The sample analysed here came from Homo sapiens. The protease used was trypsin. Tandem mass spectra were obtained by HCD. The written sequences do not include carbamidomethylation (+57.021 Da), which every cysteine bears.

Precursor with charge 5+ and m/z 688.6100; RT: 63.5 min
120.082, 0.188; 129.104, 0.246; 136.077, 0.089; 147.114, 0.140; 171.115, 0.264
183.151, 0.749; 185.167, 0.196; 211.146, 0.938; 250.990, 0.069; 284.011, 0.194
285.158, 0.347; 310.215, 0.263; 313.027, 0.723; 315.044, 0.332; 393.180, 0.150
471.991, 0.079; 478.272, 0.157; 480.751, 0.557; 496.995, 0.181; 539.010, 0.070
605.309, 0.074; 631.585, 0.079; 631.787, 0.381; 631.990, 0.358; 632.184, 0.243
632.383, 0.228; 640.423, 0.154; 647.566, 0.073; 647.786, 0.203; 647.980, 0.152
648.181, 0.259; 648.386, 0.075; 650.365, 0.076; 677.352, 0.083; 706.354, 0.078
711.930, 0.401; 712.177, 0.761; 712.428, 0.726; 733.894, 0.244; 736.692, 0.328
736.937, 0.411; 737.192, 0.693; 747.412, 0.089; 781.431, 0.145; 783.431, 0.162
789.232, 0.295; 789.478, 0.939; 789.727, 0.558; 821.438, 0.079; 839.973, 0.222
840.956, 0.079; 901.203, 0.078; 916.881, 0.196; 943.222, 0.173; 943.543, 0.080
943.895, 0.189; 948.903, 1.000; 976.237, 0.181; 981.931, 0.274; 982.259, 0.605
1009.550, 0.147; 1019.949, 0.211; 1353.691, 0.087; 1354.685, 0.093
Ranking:
* LGNPIVPLN[Deamidated]IRLFLAKLVINTEEVFRPYAK	0.65
* LGNPIVPLNIRLFLAKLVINTEEVFRPYAK with an M+1 precursor	0.20
* LGN[Deamidated]PIVPLNIRLFLAKLVINTEEVFRPYAK	0.05
Source protein: DNA-dependent protein kinase catalytic subunit (PRKDC, P78527); Residues: 2133-2162; Precursor neutral mass: 3438.014 Da
Peak annotations, assuming the first:
120.082: Imm-F
129.104: y1-H2O+
136.077: Imm-Y
147.114: y1+
171.115: b2+
285.158: b3+
478.272: y4+
677.352: y11++
733.894: y12++
783.431: y13++
839.973: y14++
916.881: y23+++
982.259: y25+++
1009.550: y8+
1019.949: y26+++
1353.691: y11+
1354.685: y11+ isotope